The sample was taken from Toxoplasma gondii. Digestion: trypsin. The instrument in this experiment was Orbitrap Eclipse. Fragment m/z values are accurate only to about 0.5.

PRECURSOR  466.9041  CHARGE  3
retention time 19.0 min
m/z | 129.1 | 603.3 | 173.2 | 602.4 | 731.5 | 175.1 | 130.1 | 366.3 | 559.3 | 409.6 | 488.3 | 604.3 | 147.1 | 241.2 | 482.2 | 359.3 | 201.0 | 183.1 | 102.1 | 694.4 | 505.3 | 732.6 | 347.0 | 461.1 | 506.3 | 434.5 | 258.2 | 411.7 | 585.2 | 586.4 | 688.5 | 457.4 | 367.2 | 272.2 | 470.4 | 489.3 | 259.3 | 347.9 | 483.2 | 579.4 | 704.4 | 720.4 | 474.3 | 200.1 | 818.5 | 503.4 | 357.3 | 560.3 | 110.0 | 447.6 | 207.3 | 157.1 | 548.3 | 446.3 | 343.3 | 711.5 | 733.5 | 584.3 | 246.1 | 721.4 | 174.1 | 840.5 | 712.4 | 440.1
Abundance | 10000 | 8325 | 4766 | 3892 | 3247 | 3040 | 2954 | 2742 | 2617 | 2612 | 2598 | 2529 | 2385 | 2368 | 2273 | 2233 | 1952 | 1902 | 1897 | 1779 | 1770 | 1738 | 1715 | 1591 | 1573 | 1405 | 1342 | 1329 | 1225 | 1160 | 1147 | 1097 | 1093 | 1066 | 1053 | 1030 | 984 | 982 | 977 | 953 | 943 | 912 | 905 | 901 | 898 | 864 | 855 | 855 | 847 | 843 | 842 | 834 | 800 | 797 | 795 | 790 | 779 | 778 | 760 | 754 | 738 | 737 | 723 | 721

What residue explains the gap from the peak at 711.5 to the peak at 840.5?
The match is glutamate (E): gap 129.0, residue mass 129.0.

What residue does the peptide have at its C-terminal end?
Arginine, R.

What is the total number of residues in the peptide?
A total of 12 residues.

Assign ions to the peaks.
y1 (175.1); b3-H2O (366.3); y5 (559.3); y4 (488.3); b4-NH3 (482.2); y3 (359.3); precursor-H2O³⁺ (461.1); y6 (688.5); y4+i (489.3); b4-NH3+i (483.2); b5-NH3 (579.4); a2 (200.1); y5+i (560.3); y1-H2O (157.1); b6 (711.5); y2 (246.1); b7 (840.5)

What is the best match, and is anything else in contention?
QVRDPDEAELAR, 99%

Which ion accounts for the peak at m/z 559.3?
Peak m/z 559.3 -> y5: the last 5 residues (AELAR), charge 1+.

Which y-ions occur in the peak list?
y1, y2, y3, y4, y5 and y6.

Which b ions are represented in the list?
b6 and b7.